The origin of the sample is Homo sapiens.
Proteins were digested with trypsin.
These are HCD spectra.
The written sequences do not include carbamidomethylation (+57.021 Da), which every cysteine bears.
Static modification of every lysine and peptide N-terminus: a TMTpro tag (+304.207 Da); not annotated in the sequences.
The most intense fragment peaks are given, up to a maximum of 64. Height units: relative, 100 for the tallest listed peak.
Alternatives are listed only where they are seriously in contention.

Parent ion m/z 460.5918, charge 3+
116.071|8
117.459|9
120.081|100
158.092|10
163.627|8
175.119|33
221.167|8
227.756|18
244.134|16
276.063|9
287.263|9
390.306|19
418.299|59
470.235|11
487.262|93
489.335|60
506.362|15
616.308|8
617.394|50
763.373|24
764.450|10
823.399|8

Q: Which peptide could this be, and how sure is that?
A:
1. LAQFEPSQR	0.99

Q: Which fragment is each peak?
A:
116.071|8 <unknown>
117.459|9 <unknown>
120.081|100 <F immonium>
158.092|10 <y1-NH3+>
163.627|8 <unknown>
175.119|33 <y1+>
221.167|8 <unknown>
227.756|18 <unknown>
244.134|16 <y4++>
276.063|9 <unknown>
287.263|9 <unknown>
390.306|19 <a1+>
418.299|59 <b1+>
470.235|11 <y4-NH3+>
487.262|93 <y4+>
489.335|60 <b2+>
506.362|15 <unknown>
616.308|8 <y5+>
617.394|50 <b3+>
763.373|24 <y6+>
764.450|10 <unknown>
823.399|8 <unknown>